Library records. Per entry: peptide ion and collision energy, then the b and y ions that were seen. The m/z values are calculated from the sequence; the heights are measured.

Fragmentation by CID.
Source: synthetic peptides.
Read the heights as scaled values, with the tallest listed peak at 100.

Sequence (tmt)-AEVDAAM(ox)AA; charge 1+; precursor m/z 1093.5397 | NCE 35
430.250 15 b2
529.318 16 b3
644.345 100 b4
715.382 42 b5
786.419 82 b6
933.455 56 b7
1004.492 68 b8

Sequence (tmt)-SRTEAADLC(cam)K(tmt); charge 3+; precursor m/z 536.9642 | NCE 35
237.155 3 b2^2
268.657 1 y2^2
287.679 1 b3^2
325.199 2 y3^2
352.200 9 b4^2
376.276 23 y1
382.712 2 y4^2
387.719 2 b5^2
418.231 5 y5^2
423.238 7 b6^2
453.749 2 y6^2
473.303 23 b2
480.751 100 b7^2
518.271 44 y7^2
568.795 2 y8^2
574.351 3 b3
617.308 7 b9^2
646.845 2 y9^2
649.390 50 y3
703.394 2 b4
764.417 4 y4
774.431 2 b5
835.455 1 y5
845.468 1 b6
906.492 3 y6
960.495 4 b7

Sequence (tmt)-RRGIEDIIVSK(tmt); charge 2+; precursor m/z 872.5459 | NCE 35
376.276 12 y1
386.271 3 b1
463.308 15 y2
478.777 4 b6^2
535.319 2 b7^2
542.372 4 b2
562.376 12 y3
591.861 2 b8^2
641.396 3 b9^2
675.460 14 y4
679.914 7 y10^2
684.912 6 b10^2
712.478 4 b4
788.544 100 y5
841.521 34 b5
903.571 26 y6
956.547 36 b6
1032.614 2 y7
1069.632 3 b7
1182.716 3 b8
1202.719 12 y9
1281.784 6 b9
1358.820 5 y10
1368.816 4 b10

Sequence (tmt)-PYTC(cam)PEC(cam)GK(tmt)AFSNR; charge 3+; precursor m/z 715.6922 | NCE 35
289.162 2 y2
376.194 23 y3
476.282 3 y6^2
490.286 21 b2
504.793 17 y7^2
523.262 8 y4
584.808 84 y8^2
591.334 16 b3
594.299 13 y5
649.330 5 y9^2
697.856 81 y10^2
751.365 33 b4
776.389 31 b9^2
777.871 37 y11^2
811.907 23 b10^2
828.395 29 y12^2
848.417 1 b5
885.441 32 b11^2
909.927 25 y13^2
928.957 14 b12^2
951.557 5 y6
977.460 43 b6
985.979 100 b13^2
1008.579 3 y7
1137.491 4 b7
1168.609 6 y8
1194.512 1 b8
1297.652 1 y9
1394.705 10 y10
1554.735 2 y11
1818.846 2 y13

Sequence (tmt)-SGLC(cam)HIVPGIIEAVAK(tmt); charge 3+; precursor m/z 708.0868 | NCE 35
273.694 1 y3^2
317.202 2 b1
374.224 3 b2
376.276 58 y1
392.702 46 b5^2
430.276 5 y6^2
447.313 74 y2
449.244 46 b6^2
487.308 3 b3
498.779 56 b7^2
515.329 3 y8^2
546.381 38 y3
547.305 12 b8^2
563.855 77 y9^2
575.816 11 b9^2
613.390 20 y10^2
617.418 37 y4
632.358 43 b10^2
647.338 16 b4
669.932 17 y11^2
688.900 53 b11^2
738.461 3 y12^2
746.461 26 y5
753.421 60 b12^2
784.397 13 b5
788.940 100 b13^2
818.476 1 y13^2
838.474 87 b14^2
859.545 36 y6
873.992 46 b15^2
875.018 12 y14^2
897.481 20 b6
903.529 21 y15^2
972.629 9 y7
996.550 86 b7
1029.651 4 y8
1126.703 46 y9
1225.772 7 y10
1263.708 2 b10

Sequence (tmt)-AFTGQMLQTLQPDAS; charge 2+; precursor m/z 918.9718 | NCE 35
389.167 62 y4
448.276 1 b2
517.225 22 y5
549.323 1 b3
630.309 3 y6
731.357 10 y7
734.403 3 b5
859.416 6 y8
865.444 6 b6
972.500 2 y9
978.528 10 b7
1106.587 16 b8
1207.634 6 b9
1320.718 36 b10
1448.777 100 b11

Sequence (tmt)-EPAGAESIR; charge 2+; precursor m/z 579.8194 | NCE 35
175.119 8 y1
288.203 1 y2
359.213 60 b1
375.235 23 y3
400.717 2 y8^2
456.266 2 b2
504.278 2 y4
527.303 7 b3
584.324 5 b4
632.336 6 y6
655.361 9 b5
703.373 3 y7
784.404 26 b6
800.426 100 y8
871.436 15 b7
984.520 12 b8

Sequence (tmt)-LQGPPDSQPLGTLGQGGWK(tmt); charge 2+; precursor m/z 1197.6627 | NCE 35
343.254 4 b1
376.276 8 y1
471.313 24 b2
528.334 15 b3
562.355 6 y2
619.377 6 y3
625.387 3 b4
671.888 3 y11^2
676.398 21 y4
779.433 3 y13^2
804.457 6 y5
836.946 3 y14^2
837.467 100 b6
861.478 39 y6
885.473 1 y15^2
924.499 12 b7
933.999 19 y16^2
962.510 2 y17^2
974.562 16 y7
1026.539 3 y18^2
1052.557 56 b8
1075.610 12 y8
1132.631 33 y9
1149.610 4 b9
1245.715 6 y10
1262.694 14 b10
1319.716 9 b11
1342.768 81 y11
1420.763 7 b12
1470.827 5 y12
1533.847 11 b13
1557.859 69 y13
1590.869 3 b14
1672.886 2 y14
1718.927 8 b15
1769.938 3 y15
1775.949 2 b16
1832.970 3 b17
1866.991 7 y16
1924.013 11 y17

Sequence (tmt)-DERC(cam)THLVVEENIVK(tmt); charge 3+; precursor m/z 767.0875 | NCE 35
345.197 65 b1
351.739 1 y4^2
376.276 46 y1
416.260 6 y5^2
446.213 7 b5^2
474.240 12 b2
475.344 42 y2
514.743 19 b6^2
530.316 1 y7^2
571.285 54 b7^2
588.428 21 y3
620.819 58 b8^2
630.341 8 b3
636.392 6 y9^2
670.353 57 b9^2
702.471 51 y4
704.922 8 y10^2
734.874 100 b10^2
755.446 21 y11^2
790.372 8 b4
799.396 49 b11^2
831.514 22 y5
835.461 3 y12^2
856.417 71 b12^2
891.419 6 b5
912.959 68 b13^2
960.556 32 y6
962.493 36 b14^2
978.033 19 y14^2
1028.478 6 b6
1059.625 26 y7
1141.562 6 b7
1158.693 18 y8
1240.631 3 b8
1271.777 3 y9
1339.699 3 b9
1408.836 1 y10

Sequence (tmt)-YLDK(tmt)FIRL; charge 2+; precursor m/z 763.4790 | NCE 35
288.203 2 y2
393.234 8 b1
401.287 1 y3
453.310 44 y5^2
489.805 2 b4^2
506.318 10 b2
510.824 5 y6^2
548.355 6 y4
563.339 12 b5^2
567.366 3 y7^2
619.881 12 b6^2
621.345 100 b3
697.932 68 b7^2
905.613 89 y5
978.602 2 b4
1020.640 9 y6
1125.671 3 b5
1133.724 9 y7
1238.755 4 b6

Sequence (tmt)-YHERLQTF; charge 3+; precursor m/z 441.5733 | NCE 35
166.086 26 y1
265.650 14 b2^2
267.134 17 y2
330.171 8 b3^2
393.234 6 b1
395.193 1 y3
397.214 2 y6^2
408.222 22 b4^2
464.764 8 b5^2
465.743 5 y7^2
528.793 80 b6^2
579.317 100 b7^2
664.378 3 y5
793.420 5 y6

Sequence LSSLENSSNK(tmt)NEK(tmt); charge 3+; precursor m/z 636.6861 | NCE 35
201.123 3 b2
253.163 1 y2^2
288.155 2 b3
376.276 24 y1
401.239 2 b4
488.813 15 y4^2
505.318 17 y2
530.282 7 b5
545.835 26 y5^2
589.351 53 y6^2
619.361 70 y3
644.325 2 b6
645.349 7 b10^2
689.888 100 y8^2
702.370 9 b11^2
731.357 4 b7
754.409 83 y9^2
766.891 13 b12^2
810.951 20 y10^2
818.389 1 b8
854.468 37 y11^2
897.984 10 y12^2
932.432 1 b9

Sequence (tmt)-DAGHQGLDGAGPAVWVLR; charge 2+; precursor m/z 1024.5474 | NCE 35
345.197 37 b1
387.271 6 y3
416.234 19 b2
473.256 34 b3
513.298 2 y10^2
540.767 6 b9^2
570.812 3 y11^2
573.351 32 y4
576.286 5 b10^2
604.797 5 b11^2
610.315 58 b4
627.354 20 y12^2
653.323 6 b12^2
655.864 3 y13^2
672.419 13 y5
688.841 29 b13^2
719.894 12 y14^2
738.373 100 b5
743.456 5 y6
788.423 11 y15^2
795.395 38 b6
816.934 7 y16^2
831.415 11 b15^2
840.509 28 y7
852.452 32 y17^2
880.950 39 b16^2
897.531 51 y8
908.479 55 b7
937.492 12 b17^2
968.568 21 y9
1025.589 26 y10
1080.527 11 b9
1140.616 53 y11
1151.564 34 b10
1208.586 18 b11
1253.700 16 y12
1305.639 3 b12
1310.722 80 y13
1376.676 6 b13
1438.780 20 y14
1475.744 21 b14
1575.839 15 y15
1632.860 18 y16
1661.823 7 b15
1703.898 33 y17
1760.892 5 b16
1873.976 15 b17

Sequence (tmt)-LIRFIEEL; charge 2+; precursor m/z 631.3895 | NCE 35
261.145 1 y2
343.254 9 b1
380.258 6 b4^2
390.187 2 y3
436.800 8 b5^2
456.338 7 b2
501.321 74 b6^2
565.842 100 b7^2
612.439 6 b3
759.508 2 b4
806.441 8 y6
872.592 7 b5
919.525 19 y7
1001.635 10 b6
1130.677 4 b7